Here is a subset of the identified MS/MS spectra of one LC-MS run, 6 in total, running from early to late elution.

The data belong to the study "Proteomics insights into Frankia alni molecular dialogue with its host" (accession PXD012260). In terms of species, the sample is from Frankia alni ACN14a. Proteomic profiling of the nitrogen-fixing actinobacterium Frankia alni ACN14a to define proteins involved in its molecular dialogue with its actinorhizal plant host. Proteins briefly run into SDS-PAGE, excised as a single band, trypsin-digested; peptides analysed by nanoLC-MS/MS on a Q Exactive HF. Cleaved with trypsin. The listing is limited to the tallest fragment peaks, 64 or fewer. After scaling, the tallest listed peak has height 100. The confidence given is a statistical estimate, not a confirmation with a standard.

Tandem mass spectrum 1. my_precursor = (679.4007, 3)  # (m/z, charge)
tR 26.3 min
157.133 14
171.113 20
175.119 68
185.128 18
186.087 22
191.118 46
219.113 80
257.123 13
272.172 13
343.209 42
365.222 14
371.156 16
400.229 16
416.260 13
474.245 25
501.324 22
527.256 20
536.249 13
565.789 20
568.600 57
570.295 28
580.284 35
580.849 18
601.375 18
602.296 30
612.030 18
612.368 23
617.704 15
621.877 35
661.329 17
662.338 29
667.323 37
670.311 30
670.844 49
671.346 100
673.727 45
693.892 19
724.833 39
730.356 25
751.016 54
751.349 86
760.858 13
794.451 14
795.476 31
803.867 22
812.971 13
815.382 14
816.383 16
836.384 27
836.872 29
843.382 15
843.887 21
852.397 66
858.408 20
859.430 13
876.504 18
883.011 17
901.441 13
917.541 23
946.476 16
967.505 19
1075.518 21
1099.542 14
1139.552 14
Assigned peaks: 175.119 = y1, 186.087 = b2, 272.172 = y2, 580.849 = b10 2+, 617.704 = y15 3+, 621.877 = y10 2+, 673.727 = prec-NH3 3+, 693.892 = b12 2+, 794.451 = b7, 876.504 = y7, 883.011 = b15 2+, 917.541 = y15-NH3 2+
Interpretation: ANPLLREPLRPEHIKPR
Confidence: highly likely, 90%
Precursor error: -0.0 ppm; Intensity explained: 17%; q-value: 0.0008

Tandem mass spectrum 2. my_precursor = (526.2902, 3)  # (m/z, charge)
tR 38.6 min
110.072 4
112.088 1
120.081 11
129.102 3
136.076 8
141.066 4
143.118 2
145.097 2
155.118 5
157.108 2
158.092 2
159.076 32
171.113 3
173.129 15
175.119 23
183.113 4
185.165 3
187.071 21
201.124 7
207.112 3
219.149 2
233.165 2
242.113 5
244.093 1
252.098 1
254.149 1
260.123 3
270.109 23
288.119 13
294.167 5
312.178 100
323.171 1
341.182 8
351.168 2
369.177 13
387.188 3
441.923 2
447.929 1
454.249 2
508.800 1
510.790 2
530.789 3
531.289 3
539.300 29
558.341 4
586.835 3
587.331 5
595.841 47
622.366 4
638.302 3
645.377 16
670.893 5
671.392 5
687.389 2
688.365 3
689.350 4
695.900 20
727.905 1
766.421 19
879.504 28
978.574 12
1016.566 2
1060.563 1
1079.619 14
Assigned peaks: 110.072 = immonium H, 112.088 = immonium R-NH3, 143.118 = internal-IG-CO, 157.108 = y1-H2O, 158.092 = y1-NH3, 159.076 = a2, 171.113 = internal-IG, 173.129 = internal-TV-CO, 175.119 = y1, 183.113 = internal-TV-H2O, 187.071 = b2, 201.124 = internal-TV, 260.123 = a3, 270.109 = b3-H2O, 288.119 = b3, 294.167 = y2-H2O, 312.178 = y2, 369.177 = b4-H2O, 387.188 = b4, 454.249 = y7 2+, 510.790 = y8 2+, 530.789 = y9-NH3 2+, 531.289 = y9-NH3 2+ iso1, 539.300 = y9 2+, 586.835 = y10-H2O 2+, 587.331 = y10-NH3 2+, 595.841 = y10 2+, 638.302 = y5, 645.377 = y11 2+, 687.389 = y12-NH3 2+, 695.900 = y12 2+, 1060.563 = y9-NH3
Interpretation: DATVIGLIRNPDHR
Confidence: almost certain, 99%
Precursor error: +0.4 ppm; Intensity explained: 71%; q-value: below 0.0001

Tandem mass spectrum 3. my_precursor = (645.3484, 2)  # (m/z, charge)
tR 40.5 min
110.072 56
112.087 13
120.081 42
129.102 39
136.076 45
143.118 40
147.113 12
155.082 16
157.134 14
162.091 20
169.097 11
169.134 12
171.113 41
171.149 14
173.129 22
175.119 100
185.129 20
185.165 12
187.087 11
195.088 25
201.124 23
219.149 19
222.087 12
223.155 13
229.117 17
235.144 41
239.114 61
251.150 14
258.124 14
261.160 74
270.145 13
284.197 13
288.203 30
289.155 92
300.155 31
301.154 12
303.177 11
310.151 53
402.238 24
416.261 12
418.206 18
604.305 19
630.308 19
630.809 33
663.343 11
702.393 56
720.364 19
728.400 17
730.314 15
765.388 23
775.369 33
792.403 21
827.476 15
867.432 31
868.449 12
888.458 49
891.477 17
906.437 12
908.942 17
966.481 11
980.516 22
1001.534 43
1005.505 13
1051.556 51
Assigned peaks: 112.087 = immonium R-NH3, 143.118 = a2, 171.113 = b2, 175.119 = y1, 300.155 = b3, 792.403 = y7, 827.476 = y8-CH4SO, 891.477 = y8
Interpretation: AVEVVNALM(ox)TAR
Confidence: highly likely, 90%
Precursor error: +1.0 ppm; Intensity explained: 16%; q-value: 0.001

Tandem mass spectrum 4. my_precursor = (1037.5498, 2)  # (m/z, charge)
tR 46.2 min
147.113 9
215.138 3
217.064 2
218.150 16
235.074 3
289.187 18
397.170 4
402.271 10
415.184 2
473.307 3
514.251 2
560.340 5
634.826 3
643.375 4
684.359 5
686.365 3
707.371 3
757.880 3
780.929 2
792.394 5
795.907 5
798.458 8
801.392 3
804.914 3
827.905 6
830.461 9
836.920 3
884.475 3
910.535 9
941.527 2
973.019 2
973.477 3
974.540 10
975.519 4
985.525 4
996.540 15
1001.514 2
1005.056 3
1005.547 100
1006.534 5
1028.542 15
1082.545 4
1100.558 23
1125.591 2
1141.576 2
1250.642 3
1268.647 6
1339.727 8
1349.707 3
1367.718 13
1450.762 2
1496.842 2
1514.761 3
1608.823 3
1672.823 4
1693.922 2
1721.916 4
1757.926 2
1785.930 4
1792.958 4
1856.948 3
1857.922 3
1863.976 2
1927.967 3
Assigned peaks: 147.113 = y1, 215.138 = a2, 217.064 = internal-M(ox)S-H2O, 218.150 = y2, 235.074 = internal-M(ox)S, 289.187 = y3, 397.170 = b4-H2O, 402.271 = y4, 415.184 = b4, 473.307 = y5, 514.251 = b5, 560.340 = y6, 634.826 = b12 2+, 643.375 = y7-CH4SO, 684.359 = b13 2+, 707.371 = y7, 757.880 = b14 2+, 780.929 = y15 2+, 792.394 = b15-H2O 2+, 798.458 = y16-CH4SO 2+, 801.392 = b15 2+, 827.905 = b16-H2O 2+, 830.461 = y16 2+, 836.920 = b16 2+, 910.535 = y10-CH4SO, 973.019 = y19 2+, 974.540 = y10, 985.525 = b9, 1005.547 = prec-CH4SO 2+, 1028.542 = prec-H2O 2+, 1082.545 = b10-H2O, 1100.558 = b10, 1250.642 = b12-H2O, 1268.647 = b12, 1339.727 = a13, 1349.707 = b13-H2O, 1367.718 = b13, 1450.762 = b14-CH4SO, 1496.842 = y15-CH4SO, 1514.761 = b14, 1608.823 = b16-CH4SO, 1672.823 = b16, 1721.916 = b17-CH4SO, 1757.926 = y17-NH3, 1785.930 = b17, 1856.948 = b18, 1863.976 = b19-CH4SO, 1927.967 = b19
Interpretation: ELGDVTTLRDPAVM(ox)SALAAK
Confidence: almost certain, 99%
Precursor error: +3.6 ppm; Intensity explained: 85%; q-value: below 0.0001

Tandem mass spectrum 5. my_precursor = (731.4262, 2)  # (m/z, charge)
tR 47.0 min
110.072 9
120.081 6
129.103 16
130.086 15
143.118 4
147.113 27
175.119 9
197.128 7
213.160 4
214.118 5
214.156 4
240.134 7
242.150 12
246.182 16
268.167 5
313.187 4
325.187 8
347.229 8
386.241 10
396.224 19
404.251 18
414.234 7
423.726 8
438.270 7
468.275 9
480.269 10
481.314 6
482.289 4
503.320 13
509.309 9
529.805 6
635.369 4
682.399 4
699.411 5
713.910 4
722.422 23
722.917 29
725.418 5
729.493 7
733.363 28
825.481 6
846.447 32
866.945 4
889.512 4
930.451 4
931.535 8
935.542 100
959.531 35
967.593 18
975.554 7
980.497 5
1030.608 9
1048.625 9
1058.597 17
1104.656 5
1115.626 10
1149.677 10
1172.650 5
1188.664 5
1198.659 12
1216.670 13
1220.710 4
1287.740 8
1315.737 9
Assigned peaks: 129.103 = y1-H2O, 130.086 = y1-NH3, 147.113 = y1, 213.160 = internal-IV, 242.150 = internal-AGI, 246.182 = y2, 347.229 = y3, 386.241 = y4-H2O, 404.251 = y4, 423.726 = b8 2+, 480.269 = b9 2+, 503.320 = y5, 529.805 = b10 2+, 722.422 = prec-H2O 2+, 722.917 = prec-NH3 2+, 729.493 = y7, 733.363 = b7, 846.447 = b8, 931.535 = a9, 959.531 = b9, 1030.608 = a10, 1058.597 = b10, 1115.626 = b11, 1198.659 = b12-H2O, 1216.670 = b12, 1287.740 = y13-H2O, 1315.737 = b13
Interpretation: RYAGIGDIIVGTVK
Confidence: almost certain, 99%
Precursor error: +1.9 ppm; Intensity explained: 54%; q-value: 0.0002

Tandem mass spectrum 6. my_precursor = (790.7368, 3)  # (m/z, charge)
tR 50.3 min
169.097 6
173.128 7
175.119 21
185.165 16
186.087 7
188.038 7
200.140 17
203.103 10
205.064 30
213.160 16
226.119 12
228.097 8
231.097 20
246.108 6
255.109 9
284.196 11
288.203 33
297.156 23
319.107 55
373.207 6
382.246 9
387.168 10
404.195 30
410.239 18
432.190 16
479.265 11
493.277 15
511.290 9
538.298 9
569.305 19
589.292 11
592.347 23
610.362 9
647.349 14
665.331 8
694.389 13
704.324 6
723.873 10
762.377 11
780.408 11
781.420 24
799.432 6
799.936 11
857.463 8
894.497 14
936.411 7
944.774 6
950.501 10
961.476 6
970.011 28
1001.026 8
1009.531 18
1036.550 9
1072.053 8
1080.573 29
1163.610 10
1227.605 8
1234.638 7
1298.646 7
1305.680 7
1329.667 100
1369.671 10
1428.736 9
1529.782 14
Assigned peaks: 175.119 = y1, 205.064 = b2, 226.119 = internal-PGA, 255.109 = b3-CH4SO, 288.203 = y2, 297.156 = internal-PGAA, 319.107 = b3, 404.195 = a4, 410.239 = internal-PGAAL, 432.190 = b4, 511.290 = internal-PGAALT, 589.292 = y5, 665.331 = y12 2+, 704.324 = y6, 857.463 = y16 2+, 970.011 = y19 2+, 1305.680 = b14-NH3, 1329.667 = y12, 1428.736 = y13, 1529.782 = y14
Interpretation: GM(ox)NIPGAALTVPALSEKDADDLR
Confidence: almost certain, 99%
Precursor error: -0.5 ppm; Intensity explained: 47%; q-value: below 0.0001
Further peaks fit a co-eluting peptide: LVAAM(ox)ADLSGVSYLR (2+, m/z 791.42): 213.160 = b2, 284.196 = b3, 538.298 = y4, 694.389 = y6, 781.420 = y7, 1009.531 = y9, 1080.573 = y10, 1227.605 = y11, 1298.646 = y12, 1369.671 = y13